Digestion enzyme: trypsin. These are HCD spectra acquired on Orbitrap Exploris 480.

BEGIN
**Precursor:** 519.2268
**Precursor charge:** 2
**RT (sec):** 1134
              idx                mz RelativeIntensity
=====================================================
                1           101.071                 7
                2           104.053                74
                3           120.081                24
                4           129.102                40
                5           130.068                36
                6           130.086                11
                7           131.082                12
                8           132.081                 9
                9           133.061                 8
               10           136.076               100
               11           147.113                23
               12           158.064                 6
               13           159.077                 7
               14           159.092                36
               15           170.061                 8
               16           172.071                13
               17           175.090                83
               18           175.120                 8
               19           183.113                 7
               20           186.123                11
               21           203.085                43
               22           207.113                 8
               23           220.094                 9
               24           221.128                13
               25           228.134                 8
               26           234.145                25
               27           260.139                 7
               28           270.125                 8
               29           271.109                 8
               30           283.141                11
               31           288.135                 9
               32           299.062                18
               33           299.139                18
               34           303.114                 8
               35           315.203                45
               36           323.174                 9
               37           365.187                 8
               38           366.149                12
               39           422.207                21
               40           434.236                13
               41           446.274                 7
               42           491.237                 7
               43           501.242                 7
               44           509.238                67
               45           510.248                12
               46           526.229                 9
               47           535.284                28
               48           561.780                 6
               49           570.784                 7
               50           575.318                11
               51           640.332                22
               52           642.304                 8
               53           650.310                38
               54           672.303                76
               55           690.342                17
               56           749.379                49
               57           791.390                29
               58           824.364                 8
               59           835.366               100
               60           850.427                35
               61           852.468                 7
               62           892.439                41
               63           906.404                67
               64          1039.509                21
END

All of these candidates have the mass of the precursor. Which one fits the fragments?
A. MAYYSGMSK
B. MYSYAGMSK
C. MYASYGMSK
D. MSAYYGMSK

Answer: A, MAYYSGMSK. b and y ions matched to peaks: 10 for A, 5 for B, 7 for C and 5 for D.

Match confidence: 99%
Identified fragments: 104.053 -> Imm-M, 129.102 -> y1-H2O, 130.086 -> y1-NH3, 136.076 -> Imm-Y, 147.113 -> y1, 175.090 -> a2, 203.085 -> b2, 234.145 -> y2, 365.187 -> y3, 366.149 -> b3, 422.207 -> y4, 509.238 -> y5, 672.303 -> y6, 835.366 -> y7, 906.404 -> y8
Apparently also in the isolation window: INGMTFTTDENGKK, 3+, precursor 519.25. Ions: 228.134 -> b2, 446.274 -> y4, 575.318 -> y5, 690.342 -> y6, 791.390 -> y7, 892.439 -> y8, 1039.509 -> y9